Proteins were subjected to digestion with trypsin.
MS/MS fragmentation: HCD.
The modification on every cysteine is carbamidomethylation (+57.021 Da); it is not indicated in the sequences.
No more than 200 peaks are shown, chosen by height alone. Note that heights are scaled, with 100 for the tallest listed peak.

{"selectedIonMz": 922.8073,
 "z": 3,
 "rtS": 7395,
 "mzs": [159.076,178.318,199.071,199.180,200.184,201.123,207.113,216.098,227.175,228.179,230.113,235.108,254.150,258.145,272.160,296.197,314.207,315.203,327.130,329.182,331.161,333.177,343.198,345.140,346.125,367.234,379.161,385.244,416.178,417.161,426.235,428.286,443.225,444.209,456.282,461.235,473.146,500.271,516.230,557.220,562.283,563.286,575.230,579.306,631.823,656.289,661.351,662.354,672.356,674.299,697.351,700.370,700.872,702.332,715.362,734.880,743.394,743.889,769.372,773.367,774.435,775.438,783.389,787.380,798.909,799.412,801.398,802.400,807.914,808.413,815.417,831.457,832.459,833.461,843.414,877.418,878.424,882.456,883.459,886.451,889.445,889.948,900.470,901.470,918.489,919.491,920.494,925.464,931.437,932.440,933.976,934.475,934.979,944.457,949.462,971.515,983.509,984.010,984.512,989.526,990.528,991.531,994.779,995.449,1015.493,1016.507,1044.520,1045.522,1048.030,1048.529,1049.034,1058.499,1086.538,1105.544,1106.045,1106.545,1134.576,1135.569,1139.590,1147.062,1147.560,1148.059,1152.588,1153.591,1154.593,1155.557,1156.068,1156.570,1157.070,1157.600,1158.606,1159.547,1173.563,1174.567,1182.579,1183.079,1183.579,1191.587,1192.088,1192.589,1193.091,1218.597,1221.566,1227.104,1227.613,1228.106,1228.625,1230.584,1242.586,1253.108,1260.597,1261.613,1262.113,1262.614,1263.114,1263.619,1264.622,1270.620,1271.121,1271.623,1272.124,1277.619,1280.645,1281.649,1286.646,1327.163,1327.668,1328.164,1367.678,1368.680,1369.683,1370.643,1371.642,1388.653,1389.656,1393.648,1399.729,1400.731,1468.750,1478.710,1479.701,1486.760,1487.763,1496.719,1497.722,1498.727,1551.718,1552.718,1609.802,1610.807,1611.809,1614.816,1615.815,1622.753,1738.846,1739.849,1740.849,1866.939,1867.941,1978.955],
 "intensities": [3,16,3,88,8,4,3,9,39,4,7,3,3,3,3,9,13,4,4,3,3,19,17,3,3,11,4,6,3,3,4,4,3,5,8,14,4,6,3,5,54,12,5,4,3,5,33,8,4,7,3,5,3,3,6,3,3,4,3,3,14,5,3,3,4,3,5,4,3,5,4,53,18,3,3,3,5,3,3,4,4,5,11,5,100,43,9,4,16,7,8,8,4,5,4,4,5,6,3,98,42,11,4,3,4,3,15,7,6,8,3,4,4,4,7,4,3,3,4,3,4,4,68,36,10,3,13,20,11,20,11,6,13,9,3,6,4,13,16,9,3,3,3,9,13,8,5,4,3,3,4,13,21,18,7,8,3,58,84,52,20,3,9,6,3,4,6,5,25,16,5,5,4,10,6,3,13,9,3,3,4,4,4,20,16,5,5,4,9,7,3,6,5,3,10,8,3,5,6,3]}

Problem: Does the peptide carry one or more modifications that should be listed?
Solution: No.

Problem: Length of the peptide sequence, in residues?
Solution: A total of 26 residues.

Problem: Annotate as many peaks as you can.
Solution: 159.076 -> internal SA, 199.180 -> a2+, 200.184 -> a2+ isotope, 201.123 -> internal IS, 207.113 -> internal YA-CO, 216.098 -> internal SQ, 227.175 -> b2+, 228.179 -> b2+ isotope, 230.113 -> internal TQ, 235.108 -> internal YA, 254.150 -> internal ISA-H2O, 258.145 -> y2-H2O+, 272.160 -> internal ISA, 296.197 -> b3-H2O+, 314.207 -> b3+, 327.130 -> internal ESQ-H2O, 329.182 -> internal VTQ, 331.161 -> internal SAAT, 333.177 -> y3+, 343.198 -> internal ISAA, 345.140 -> internal ESQ, 346.125 -> internal TDE, 367.234 -> b4-H2O+, 379.161 -> internal SQY, 385.244 -> b4+, 416.178 -> internal TQGE, 417.161 -> internal ATDE, 428.286 -> a5+, 443.225 -> y4-H2O+, 444.209 -> y4-NH3+, 456.282 -> b5+, 461.235 -> y4+, 500.271 -> internal KEIE, 562.283 -> y5+, 563.286 -> y5+ isotope, 579.306 -> b11++, 631.823 -> y12-H2O++, 661.351 -> y6+, 662.354 -> y6+ isotope, 672.356 -> b7+, 700.370 -> b13++, 700.872 -> b13++ isotope, 734.880 -> b14-H2O++, 743.889 -> b14++, 774.435 -> y7+, 775.438 -> y7+ isotope, 783.389 -> b8-H2O+, 798.909 -> b15-H2O++, 799.412 -> b15-H2O++ isotope, 801.398 -> b8+, 802.400 -> b8+ isotope, 807.914 -> b15++, 808.413 -> b15++ isotope, 831.457 -> y8+, 832.459 -> y8+ isotope, 833.461 -> y8+ 2nd isotope, 882.456 -> b9-H2O+, 883.459 -> b9-H2O+ isotope, 889.445 -> b16++, 889.948 -> b16++ isotope, 900.470 -> b9+, 901.470 -> b9+ isotope, 918.489 -> y9+, 919.491 -> y9+ isotope, 920.494 -> y9+ 2nd isotope, 925.464 -> y17-NH3++, 933.976 -> y17++, 934.475 -> y17++ isotope, 934.979 -> y17++ 2nd isotope, 971.515 -> y10-H2O+, 983.509 -> y18++, 984.010 -> y18++ isotope, 984.512 -> y18++ 2nd isotope, 989.526 -> y10+, 990.528 -> y10+ isotope, 991.531 -> y10+ 2nd isotope, 1044.520 -> b20-H2O++, 1048.030 -> y19++, 1048.529 -> y19++ isotope, 1049.034 -> y19++ 2nd isotope, 1105.544 -> y20++, 1106.045 -> y20++ isotope, 1106.545 -> y20++ 2nd isotope, 1134.576 -> y11-H2O+, 1135.569 -> y11-H2O+ isotope, 1139.590 -> b11-H2O+, 1147.062 -> y21-H2O++, 1147.560 -> y21-H2O++ isotope, 1148.059 -> y21-H2O++ 2nd isotope, 1152.588 -> y11+, 1153.591 -> y11+ isotope, 1154.593 -> y11+ 2nd isotope, 1156.068 -> y21++, 1156.570 -> y21++ isotope, 1157.070 -> y21++ 2nd isotope, 1157.600 -> b11+, 1158.606 -> b11+ isotope, 1182.579 -> y22-H2O++, 1183.079 -> y22-NH3++, 1183.579 -> y22-NH3++ isotope, 1191.587 -> y22++, 1192.088 -> y22++ isotope, 1192.589 -> y22++ 2nd isotope, 1193.091 -> y22++ 3rd isotope, 1218.597 -> y23-NH3++, 1227.104 -> y23++, 1227.613 -> y23++ isotope, 1228.106 -> y23++ 2nd isotope, 1261.613 -> y24-H2O++, 1262.113 -> y24-H2O++ isotope, 1262.614 -> y24-H2O++ 2nd isotope, 1263.114 -> y24-H2O++ 3rd isotope, 1270.620 -> y24++, 1271.121 -> y24++ isotope, 1271.623 -> y24++ 2nd isotope, 1272.124 -> y24++ 3rd isotope, 1280.645 -> y12+, 1281.649 -> y12+ isotope, 1327.163 -> y25++, 1327.668 -> y25++ isotope, 1328.164 -> y25++ 2nd isotope, 1367.678 -> y13+, 1368.680 -> y13+ isotope, 1369.683 -> y13+ 2nd isotope, 1399.729 -> b13+, 1400.731 -> b13+ isotope, 1468.750 -> b14-H2O+, 1478.710 -> y14-H2O+, 1479.701 -> y14-NH3+, 1486.760 -> b14+, 1487.763 -> b14+ isotope, 1496.719 -> y14+, 1497.722 -> y14+ isotope, 1498.727 -> y14+ 2nd isotope, 1609.802 -> y15+, 1610.807 -> y15+ isotope, 1611.809 -> y15+ 2nd isotope, 1614.816 -> b15+, 1615.815 -> b15+ isotope, 1738.846 -> y16+, 1739.849 -> y16+ isotope, 1740.849 -> y16+ 2nd isotope, 1866.939 -> y17+, 1867.941 -> y17+ isotope

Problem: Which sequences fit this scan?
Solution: IISAATDEVKEIESQYASGLVTQGEK
Certainty: confident
Other contenders: none close

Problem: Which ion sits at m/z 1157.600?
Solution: m/z 1157.600 is assigned as b11+, that is, the first 11 residues (IISAATDEVKE), charge 1+.

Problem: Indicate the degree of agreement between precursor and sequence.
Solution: Error in ppm: +1.1 (calculated m/z 922.8063).